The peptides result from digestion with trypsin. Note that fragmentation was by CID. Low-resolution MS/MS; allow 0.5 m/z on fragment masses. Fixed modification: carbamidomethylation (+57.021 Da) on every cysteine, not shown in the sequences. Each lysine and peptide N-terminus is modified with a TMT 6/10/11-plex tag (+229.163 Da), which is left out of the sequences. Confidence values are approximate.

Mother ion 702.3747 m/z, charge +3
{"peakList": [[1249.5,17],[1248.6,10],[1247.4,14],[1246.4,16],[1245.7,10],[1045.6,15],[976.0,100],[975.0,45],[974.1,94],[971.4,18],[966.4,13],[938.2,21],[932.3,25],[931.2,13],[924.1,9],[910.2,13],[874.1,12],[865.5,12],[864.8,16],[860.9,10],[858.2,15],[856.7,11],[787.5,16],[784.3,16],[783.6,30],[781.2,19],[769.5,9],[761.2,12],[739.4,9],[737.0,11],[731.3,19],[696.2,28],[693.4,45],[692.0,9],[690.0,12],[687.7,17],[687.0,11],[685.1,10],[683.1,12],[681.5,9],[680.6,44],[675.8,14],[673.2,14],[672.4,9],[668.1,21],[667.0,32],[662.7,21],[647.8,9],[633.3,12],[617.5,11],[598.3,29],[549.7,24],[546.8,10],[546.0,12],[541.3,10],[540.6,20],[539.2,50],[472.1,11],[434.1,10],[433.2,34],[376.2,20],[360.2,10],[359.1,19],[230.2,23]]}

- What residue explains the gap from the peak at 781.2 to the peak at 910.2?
  The residue mass of glutamate (E) is 129.0, which matches the gap of 129.0.

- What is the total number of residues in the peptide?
  13 residues long.

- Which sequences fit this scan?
  FQQAGYRDEIEYK
Confidence: 0.99

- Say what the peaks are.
  y1-17: 359.1
y1: 376.2
y2: 539.2
b7^2: 540.6
b8^2: 598.3
b3: 633.3
b9^2: 662.7
y8^2: 673.2
y10^2: 737.0
b5: 761.2
y4: 781.2
b11^2: 783.6
y12^2: 864.8
y5: 910.2

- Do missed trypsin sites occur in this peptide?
  1 skipped, after R7.